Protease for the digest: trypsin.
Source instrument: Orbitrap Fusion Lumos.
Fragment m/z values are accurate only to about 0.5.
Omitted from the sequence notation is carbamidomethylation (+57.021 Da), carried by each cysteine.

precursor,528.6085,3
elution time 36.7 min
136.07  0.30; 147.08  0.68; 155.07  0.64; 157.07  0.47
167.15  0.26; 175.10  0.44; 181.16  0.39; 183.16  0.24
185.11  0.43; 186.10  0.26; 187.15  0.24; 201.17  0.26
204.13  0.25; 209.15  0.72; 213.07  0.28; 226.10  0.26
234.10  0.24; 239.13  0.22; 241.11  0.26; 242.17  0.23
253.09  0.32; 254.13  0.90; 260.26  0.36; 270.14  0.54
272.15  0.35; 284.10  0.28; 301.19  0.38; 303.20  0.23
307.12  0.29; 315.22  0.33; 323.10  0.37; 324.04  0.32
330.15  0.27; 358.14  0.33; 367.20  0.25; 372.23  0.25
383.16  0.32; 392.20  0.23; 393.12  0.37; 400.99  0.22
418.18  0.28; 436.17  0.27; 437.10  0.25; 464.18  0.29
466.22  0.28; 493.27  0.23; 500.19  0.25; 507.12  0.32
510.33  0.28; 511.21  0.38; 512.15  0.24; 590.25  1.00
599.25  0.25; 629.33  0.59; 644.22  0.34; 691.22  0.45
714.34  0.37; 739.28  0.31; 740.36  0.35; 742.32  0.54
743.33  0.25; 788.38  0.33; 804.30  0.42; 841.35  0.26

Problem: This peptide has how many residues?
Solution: The peptide is 14 residues long.

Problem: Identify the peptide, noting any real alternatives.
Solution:
1. HRATYIVVHDGMGK | 99%

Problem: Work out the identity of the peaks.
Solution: y1 = 147.08; b5 = 629.33; b6 = 742.32; b12²⁺ = 691.22; y6 = 644.22; b5²⁺ = 315.22; y5 = 507.12; imm(Y) = 136.07; b4 = 466.22; b7 = 841.35; y2 = 204.13; y7²⁺ = 372.23; b3²⁺ = 183.16; y4 = 392.20

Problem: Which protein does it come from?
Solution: Uncharacterized Nudix hydrolase YfcD (yfcD, P65558), residues 37 to 50.

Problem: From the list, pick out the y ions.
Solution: y1, y2, y4, y5, y6 and y7.